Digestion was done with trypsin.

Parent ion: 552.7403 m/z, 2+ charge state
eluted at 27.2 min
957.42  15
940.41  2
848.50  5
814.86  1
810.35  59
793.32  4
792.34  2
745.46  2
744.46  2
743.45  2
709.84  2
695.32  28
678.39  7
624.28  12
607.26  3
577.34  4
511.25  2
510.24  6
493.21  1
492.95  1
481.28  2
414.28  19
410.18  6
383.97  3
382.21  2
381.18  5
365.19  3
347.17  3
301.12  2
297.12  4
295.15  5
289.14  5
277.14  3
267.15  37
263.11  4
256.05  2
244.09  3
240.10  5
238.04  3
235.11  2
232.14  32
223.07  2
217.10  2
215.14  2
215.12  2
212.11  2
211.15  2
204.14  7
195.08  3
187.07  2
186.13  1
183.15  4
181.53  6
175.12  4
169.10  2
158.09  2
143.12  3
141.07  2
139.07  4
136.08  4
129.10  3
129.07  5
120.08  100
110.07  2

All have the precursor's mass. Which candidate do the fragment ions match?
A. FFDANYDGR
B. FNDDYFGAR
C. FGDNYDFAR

Best fit: A
b and y ions that find a matching peak: 10 for A, 2 for B and 2 for C.

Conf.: confident, 99%
Annotation: 120.08 [imm F]; 810.35 [y7]; 267.15 [a2]; 232.14 [y2]; 695.32 [y6]; 957.42 [y8]; 624.28 [y5]; 410.18 [b3]; 510.24 [y4]; 295.15 [b2]; 175.12 [y1]; 793.32 [y7-NH3]; 263.11 [int(FD)]; 136.08 [imm Y]; 347.17 [y3]; 607.26 [y5-NH3]; 215.12 [y2-NH3]; 301.12 [int(DAN)]; 158.09 [y1-NH3]; 187.07 [int(DA)]; 235.11 [int(FD-CO)]; 792.34 [y7-H2O]